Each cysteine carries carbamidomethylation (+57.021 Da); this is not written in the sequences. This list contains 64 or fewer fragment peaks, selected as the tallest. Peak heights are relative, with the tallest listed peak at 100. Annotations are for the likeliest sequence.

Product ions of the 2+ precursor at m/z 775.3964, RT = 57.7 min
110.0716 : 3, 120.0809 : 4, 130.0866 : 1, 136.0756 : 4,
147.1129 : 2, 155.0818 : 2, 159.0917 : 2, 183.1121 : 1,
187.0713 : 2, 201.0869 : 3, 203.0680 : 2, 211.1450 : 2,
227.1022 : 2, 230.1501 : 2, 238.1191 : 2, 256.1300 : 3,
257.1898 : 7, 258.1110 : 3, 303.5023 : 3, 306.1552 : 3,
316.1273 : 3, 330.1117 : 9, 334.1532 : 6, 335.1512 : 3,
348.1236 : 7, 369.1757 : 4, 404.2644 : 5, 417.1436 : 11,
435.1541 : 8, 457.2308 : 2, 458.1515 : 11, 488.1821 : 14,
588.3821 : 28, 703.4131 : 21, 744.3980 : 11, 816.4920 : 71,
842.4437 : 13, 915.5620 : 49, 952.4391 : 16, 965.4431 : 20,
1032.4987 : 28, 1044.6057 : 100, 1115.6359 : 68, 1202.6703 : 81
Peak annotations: 404.2644 -> y3 +TKR, 588.3821 -> y5 +AL, 703.4131 -> y6 +D, 816.4920 -> y7 +L, 915.5620 -> y8 +V, 1044.6057 -> y9 +E, 1115.6359 -> y10 +A, 1202.6703 -> y11 +S, 201.0869 -> b2 +(fo)-AT, 348.1236 -> b3 +M(ox), 435.1541 -> b4 +S, 330.1117 -> b3-H2O, 417.1436 -> b4-H2O, 488.1821 -> b5-H2O, 187.0713 -> int(DA), 230.1501 -> int(TK), 457.2308 -> int(EVLD)
Match: (fo)-ATM(ox)SAEVLDALTKR
Certainty: probable
Elemental formula: C64H112N18O24S | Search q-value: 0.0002 | Observed mass: 1548.778 Da | Stretches of unproven order: A1-T2, A10-L11, T12-R14

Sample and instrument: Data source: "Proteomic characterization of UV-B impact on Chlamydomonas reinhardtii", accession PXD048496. The material is from Chlamydomonas reinhardtii. Sample details: material: cells, membrane-enriched pellet; treatment: UV-B; time: 16 h; medium: High Salt Medium. Proteolytic enzyme: trypsin. The spectra were recorded on Q Exactive HF.